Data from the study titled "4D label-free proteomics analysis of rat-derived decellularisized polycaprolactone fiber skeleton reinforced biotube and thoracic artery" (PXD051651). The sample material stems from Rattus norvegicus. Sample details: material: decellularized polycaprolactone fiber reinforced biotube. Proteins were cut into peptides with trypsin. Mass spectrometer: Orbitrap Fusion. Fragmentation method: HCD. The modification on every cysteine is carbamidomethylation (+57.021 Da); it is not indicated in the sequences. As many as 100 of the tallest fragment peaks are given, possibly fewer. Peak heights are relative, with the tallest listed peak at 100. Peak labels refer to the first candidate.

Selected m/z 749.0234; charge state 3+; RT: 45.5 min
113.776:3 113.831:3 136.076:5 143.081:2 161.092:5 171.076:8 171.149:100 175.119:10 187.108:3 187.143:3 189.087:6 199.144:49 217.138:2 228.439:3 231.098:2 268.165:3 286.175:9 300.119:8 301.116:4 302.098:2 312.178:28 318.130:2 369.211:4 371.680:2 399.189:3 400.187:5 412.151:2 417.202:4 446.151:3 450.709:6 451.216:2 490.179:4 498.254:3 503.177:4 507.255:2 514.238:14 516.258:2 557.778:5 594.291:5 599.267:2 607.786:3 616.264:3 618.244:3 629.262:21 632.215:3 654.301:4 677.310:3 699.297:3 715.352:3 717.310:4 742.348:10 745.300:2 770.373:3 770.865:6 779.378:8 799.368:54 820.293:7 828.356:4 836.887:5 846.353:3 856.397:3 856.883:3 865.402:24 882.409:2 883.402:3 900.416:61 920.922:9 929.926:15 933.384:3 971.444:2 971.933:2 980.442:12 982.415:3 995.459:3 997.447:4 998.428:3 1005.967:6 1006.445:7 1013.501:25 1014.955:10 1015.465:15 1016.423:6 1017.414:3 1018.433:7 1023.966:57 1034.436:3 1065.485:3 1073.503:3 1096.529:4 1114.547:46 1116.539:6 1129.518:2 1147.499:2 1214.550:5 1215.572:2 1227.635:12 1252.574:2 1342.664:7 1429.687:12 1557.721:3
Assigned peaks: 175.119: y1 | 312.178: y2 | 514.238: y4 | 629.262: y5 | 742.348: y6 | 371.680: y6^2 | 799.368: y7 | 400.187: y7^2 | 900.416: y8 | 450.709: y8^2 | 1013.501: y9 | 507.255: y9^2 | 1114.547: y10 | 557.778: y10^2 | 1227.635: y11 | 1342.664: y12 | 1429.687: y13 | 715.352: y13^2 | 779.378: y14^2 | 836.887: y15^2 | 865.402: y16^2 | 929.926: y17^2 | 980.442: y18^2 | 1023.966: y19^2 | 1073.503: y20^2 | 199.144: b2 | 286.175: b3 | 1018.433: b10 | 882.409: y8-H2O | 1096.529: y10-H2O | 770.373: y14-H2O^2 | 770.865: y14-NH3^2 | 856.397: y16-H2O^2 | 856.883: y16-NH3^2 | 920.922: y17-H2O^2 | 971.444: y18-H2O^2 | 971.933: y18-NH3^2 | 1014.955: y19-H2O^2 | 268.165: b3-H2O | 369.211: b4-H2O | 498.254: b5-H2O | 1214.550: b12-H2O | 171.149: a2 | 161.092: int(ST-CO) | 171.076: int(ST-H2O) | 187.108: int(VS) | 189.087: int(ST) | 231.098: int(TE) | 300.119: int(STE-H2O) | 301.116: int(GDQ) | 302.098: int(EGD) | 318.130: int(STE) | 446.151: int(DQSD) | 1015.465: y19-H2O^2+i
Candidates: {"VVSTEGDQSDITLTGLDSDHR": "firm"}
Mods: none; Molecular formula: C91H149N27O39; Error: -1.0 ppm; Matched intensity: 82%; Cleavages seen: 19 of 20; Residues whose order the peaks leave open: S18-D19